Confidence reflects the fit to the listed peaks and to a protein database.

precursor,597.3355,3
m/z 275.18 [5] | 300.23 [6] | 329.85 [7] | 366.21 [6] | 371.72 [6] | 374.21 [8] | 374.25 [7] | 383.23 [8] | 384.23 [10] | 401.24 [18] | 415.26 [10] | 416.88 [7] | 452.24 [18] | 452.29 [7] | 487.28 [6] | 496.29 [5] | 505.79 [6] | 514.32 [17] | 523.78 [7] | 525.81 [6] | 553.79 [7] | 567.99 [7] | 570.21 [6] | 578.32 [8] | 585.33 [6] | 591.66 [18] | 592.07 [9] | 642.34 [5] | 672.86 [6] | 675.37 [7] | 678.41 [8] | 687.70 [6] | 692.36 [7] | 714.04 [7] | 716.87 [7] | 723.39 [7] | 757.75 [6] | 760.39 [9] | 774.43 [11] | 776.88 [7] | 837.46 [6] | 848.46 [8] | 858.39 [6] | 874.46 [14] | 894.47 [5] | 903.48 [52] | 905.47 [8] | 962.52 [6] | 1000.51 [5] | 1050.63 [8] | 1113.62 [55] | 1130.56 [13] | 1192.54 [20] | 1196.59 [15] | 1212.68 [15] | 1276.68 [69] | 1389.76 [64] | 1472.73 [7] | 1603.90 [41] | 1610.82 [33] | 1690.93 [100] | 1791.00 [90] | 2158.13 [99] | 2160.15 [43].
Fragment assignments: 374.21 [internal IYP] | 383.23 [b3-H2O] | 401.24 [b3] | 415.26 [internal SK(+86.04)I] | 452.24 [y7 2+] | 514.32 [b4] | 578.32 [internal SK(+86.04)IY] | 591.66 [prec-NH3 3+] | 837.46 [y13-NH3 2+] | 903.48 [y7] | 1113.62 [y9] | 1212.68 [y10-CH4SO] | 1276.68 [y10] | 1389.76 [y11] | 1603.90 [y12] | 1690.93 [y13]
Assignment: VSK(+86.04)IYPLPHM(+15.99)YVIK, 0.90
Mass error: -0.1 ppm
Matched intensity: 46%
Backbone bonds with an ion: 6 of 13
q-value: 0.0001
Measured neutral mass: 1788.985 Da

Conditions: Species: Mus musculus. Recorded for this sample: material: kidney. Digestion enzyme: trypsin. These spectra were measured on timsTOF Pro. Processing: isotope clusters collapsed and converted to charge 1; other peaks left as measured.